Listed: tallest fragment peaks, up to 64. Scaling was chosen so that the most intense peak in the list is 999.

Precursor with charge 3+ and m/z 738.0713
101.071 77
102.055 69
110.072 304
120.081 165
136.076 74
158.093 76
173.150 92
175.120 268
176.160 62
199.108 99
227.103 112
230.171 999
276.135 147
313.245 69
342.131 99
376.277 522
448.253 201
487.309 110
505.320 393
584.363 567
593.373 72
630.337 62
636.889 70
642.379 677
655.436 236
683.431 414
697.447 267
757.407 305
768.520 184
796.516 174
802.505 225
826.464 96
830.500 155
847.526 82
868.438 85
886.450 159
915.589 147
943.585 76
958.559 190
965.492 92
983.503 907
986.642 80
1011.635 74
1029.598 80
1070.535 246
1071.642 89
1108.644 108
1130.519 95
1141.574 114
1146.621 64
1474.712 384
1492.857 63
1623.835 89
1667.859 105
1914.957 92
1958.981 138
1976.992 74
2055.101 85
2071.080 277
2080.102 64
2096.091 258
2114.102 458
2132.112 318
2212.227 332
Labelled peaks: {"cleaved tag": 230.17, "y(6)": 983.50, "y(3)": 642.38, "internal PEK[+229.1629]": 584.36, "y(1)": 376.28, "internal PEK[+229.1629]V": 683.43, "y(2)": 505.32, "y(4)": 757.41, "H immonium": 110.07, "b(4)": 697.45, "y(7)": 1070.54, "internal PEK[+229.1629]VFQ": 958.56, "a(5)": 768.52, "b(5)": 796.52, "F immonium": 120.08, "y(5)": 886.45, "internal PEK[+229.1629]VF": 830.50, "a(6)": 915.59, "y(8)": 1141.57, "y(2)-H2O": 487.31, "internal PED": 342.13, "y(6)-H2O": 965.49, "b(7)": 1071.64, "y(5)-H2O": 868.44, "Q immonium": 101.07, "b(6)": 943.59, "E immonium": 102.06}
Proposed peptide: IPEK[+229.1629]VFQASPEDHEK[+229.1629], firm, 99%
Elemental formula: C94[13C]8H160N22[15N]2O30 | Calculated monoisotopic mass: 2211.1941 Da | Explained intensity: 59% | Bond coverage: 11 of 14 | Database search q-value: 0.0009 | Organism: Homo sapiens | Neutral mass: 2211.192 Da

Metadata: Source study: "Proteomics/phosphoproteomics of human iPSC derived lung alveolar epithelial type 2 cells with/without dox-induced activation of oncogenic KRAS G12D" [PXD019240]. Sample source (organism): Homo sapiens. Experimental condition: strain: iPSC line with NKX2-1 GFP and SFTPC tdTomato reporters; material: iPSC-derived alveolar epithelial type 2 cells; genotype: doxycycline-inducible KRAS G12D in AAVS1; extract: whole proteome; tmt mix: doxycycline vs vehicle. Proteolysis: trypsin. MS instrument: Q Exactive HF-X. These are deconvoluted peaks, so an ion of higher charge, the precursor included, can appear at its 1+ m/z.